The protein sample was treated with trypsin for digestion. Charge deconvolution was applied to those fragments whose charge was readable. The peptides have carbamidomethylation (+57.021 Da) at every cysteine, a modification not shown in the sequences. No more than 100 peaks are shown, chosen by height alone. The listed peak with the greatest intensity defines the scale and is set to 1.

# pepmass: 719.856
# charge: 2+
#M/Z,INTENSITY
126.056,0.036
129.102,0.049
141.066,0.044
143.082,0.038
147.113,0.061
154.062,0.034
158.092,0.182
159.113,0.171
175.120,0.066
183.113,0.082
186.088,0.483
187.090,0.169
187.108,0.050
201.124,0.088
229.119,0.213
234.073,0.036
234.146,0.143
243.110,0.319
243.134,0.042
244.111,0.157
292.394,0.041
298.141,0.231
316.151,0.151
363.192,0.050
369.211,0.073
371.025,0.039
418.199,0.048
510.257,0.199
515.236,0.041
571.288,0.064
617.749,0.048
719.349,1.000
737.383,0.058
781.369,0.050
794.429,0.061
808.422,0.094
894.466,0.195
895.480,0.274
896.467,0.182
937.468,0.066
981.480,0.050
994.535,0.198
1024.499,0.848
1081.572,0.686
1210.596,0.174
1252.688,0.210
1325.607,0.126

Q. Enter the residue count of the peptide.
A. Peptide length = 13 residues.

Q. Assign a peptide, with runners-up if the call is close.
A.
  IDSVSEANLFESK: very high, 99%

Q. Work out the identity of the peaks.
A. 1024.499 is y9, 298.141 is b3-H2O, 229.119 is b2, 510.257 is y4, 1210.596 is y11, 316.151 is b3, 234.146 is y2, 808.422 is y7, 201.124 is a2, 937.468 is y8, 147.113 is y1, 737.383 is y6, 363.192 is y3, 129.102 is y1-H2O

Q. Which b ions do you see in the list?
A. b2 and b3.

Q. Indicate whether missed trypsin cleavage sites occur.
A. None.

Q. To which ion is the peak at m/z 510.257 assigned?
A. m/z: 510.257 | Ion: y4 | Description: the last 4 residues (FESK), charge 1+

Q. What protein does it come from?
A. WASH complex subunit 2 isoform X1 (LOC113502322, A0A7E5WHK9, Trichoplusia ni), residues 1119 to 1131.